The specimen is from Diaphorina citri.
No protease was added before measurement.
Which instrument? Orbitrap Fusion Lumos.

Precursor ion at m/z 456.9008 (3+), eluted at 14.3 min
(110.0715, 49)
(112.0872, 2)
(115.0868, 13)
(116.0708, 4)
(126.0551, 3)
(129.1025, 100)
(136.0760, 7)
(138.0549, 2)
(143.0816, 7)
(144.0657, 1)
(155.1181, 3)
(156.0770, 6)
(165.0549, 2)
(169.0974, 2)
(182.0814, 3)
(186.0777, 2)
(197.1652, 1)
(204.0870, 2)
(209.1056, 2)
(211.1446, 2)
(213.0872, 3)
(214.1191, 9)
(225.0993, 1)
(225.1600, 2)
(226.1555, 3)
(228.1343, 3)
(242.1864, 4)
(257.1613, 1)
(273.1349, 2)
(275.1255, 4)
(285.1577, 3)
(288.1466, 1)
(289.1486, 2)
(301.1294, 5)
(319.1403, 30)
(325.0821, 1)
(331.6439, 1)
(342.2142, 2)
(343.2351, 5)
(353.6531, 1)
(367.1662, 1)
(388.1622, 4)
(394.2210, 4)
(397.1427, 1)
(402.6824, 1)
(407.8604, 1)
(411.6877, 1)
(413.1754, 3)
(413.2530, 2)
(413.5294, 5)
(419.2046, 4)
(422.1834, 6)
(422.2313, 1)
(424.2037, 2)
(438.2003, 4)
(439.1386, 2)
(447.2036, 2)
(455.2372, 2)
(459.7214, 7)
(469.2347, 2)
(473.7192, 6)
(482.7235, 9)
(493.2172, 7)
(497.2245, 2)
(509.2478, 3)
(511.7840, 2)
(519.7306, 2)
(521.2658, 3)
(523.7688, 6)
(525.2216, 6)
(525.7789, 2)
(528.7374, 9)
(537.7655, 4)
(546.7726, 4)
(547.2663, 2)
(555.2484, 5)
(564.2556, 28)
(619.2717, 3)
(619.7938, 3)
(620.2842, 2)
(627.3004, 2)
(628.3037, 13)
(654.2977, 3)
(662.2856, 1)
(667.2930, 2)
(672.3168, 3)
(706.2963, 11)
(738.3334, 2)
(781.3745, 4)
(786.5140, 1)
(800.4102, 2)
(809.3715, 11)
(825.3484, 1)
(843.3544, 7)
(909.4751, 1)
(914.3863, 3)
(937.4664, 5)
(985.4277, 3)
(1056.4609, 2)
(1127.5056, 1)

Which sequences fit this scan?
IKAAAAHSYHHY
How sure: 0.99

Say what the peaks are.
imm. H 110.0715; imm. Y 136.0760; y1 182.0814; int AAA 214.1191; b2-NH3 225.1600; b2 242.1864; int AAAA 285.1577; y2-H2O 301.1294; y2 319.1403; int KAAA 342.2142; y5++ 353.6531; int HSY 388.1622; y6-H2O++ 413.1754; y11+++ 419.2046; y6++ 422.1834; y8++ 493.2172; y9-H2O++ 519.7306; int HSYH 525.2216; b10++ 525.7789; y9++ 528.7374; y10-H2O++ 555.2484; y10++ 564.2556; y11-NH3++ 619.7938; y11++ 628.3037; y5 706.2963; y6-H2O 825.3484; y6 843.3544; y7 914.3863; y8 985.4277; y9 1056.4609; y10 1127.5056